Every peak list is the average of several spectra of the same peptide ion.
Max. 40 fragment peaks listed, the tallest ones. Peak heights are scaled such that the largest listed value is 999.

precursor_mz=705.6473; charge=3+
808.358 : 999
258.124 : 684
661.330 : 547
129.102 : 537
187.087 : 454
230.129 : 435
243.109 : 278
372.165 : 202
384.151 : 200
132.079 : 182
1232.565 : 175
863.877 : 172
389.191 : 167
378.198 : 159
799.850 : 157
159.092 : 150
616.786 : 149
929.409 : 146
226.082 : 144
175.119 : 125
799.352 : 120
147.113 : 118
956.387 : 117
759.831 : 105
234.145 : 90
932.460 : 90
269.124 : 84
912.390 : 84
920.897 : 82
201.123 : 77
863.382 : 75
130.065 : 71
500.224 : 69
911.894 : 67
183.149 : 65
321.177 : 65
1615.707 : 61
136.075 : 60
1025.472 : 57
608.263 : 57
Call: AWNQPGNN[Deamidated]GQDRDPWGSSK [fairly high]; else AWNQPGN[Deamidated]NGQDRDPWGSSK [very low]
Same sequence; the site is what is uncertain.
Formula: C89H127N29O32; Calculated mass: 2113.9202 Da
Labelled peaks (top candidate):
m/z 808.358: y15++
m/z 258.124: b2
m/z 661.330: y6
m/z 129.102: y1-H2O
m/z 230.129: a2
m/z 243.109: int NQ
m/z 372.165: b3
m/z 384.151: int PGNN[Deamidated]
m/z 1232.565: y11
m/z 863.877: y16-NH3++
m/z 378.198: y4
m/z 799.850: y15-NH3++
m/z 159.092: W immonium
m/z 616.786: y11++
m/z 929.409: y17++
m/z 799.352: y15-H2O++
m/z 147.113: y1
m/z 759.831: y14++
m/z 234.145: y2
m/z 932.460: y8
m/z 269.124: int PGN
m/z 920.897: y17-NH3++
m/z 863.382: y16-H2O++
m/z 500.224: b4
m/z 321.177: y3
m/z 1615.707: y15

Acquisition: The specimen is from Escherichia coli. These are HCD spectra.